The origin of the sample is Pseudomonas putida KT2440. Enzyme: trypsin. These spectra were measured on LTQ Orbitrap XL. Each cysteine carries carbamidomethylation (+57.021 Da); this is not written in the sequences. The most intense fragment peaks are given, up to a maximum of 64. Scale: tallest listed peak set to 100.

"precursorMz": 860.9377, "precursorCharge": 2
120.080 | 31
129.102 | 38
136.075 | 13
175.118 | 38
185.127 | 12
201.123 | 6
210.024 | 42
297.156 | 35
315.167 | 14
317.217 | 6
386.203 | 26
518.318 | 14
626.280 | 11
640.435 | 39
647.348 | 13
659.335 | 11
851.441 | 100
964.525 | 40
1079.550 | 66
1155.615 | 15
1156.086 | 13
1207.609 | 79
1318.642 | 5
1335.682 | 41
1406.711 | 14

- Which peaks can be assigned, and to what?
  y1 +R 175.118
y4 +LMV 518.318
y5 +E 647.348
y7 +GF 851.441
y8 +L 964.525
y9 +D 1079.550
y10 +Q 1207.609
y11 +Q 1335.682
y12 +A 1406.711
b2 +VT 201.123
b3 +N 315.167
b4 +A 386.203
y11-NH3 1318.642
y11-H2O²⁺ 659.335
b3-H2O 297.156
imm. F 120.080

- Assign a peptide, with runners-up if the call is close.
  VTNAQQDLGFELMVR
Conf.: secure

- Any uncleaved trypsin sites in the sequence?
  Missed sites: 0.

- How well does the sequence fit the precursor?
  The calculated value is m/z 860.9380, and the resulting error is -0.3 ppm.

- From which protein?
  Transcriptional regulator, LacI family (PP_3415, Q88HE5), residues 322 to 336.

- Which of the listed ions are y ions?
  y1, y4, y5, y7, y8, y9, y10, y11 and y12.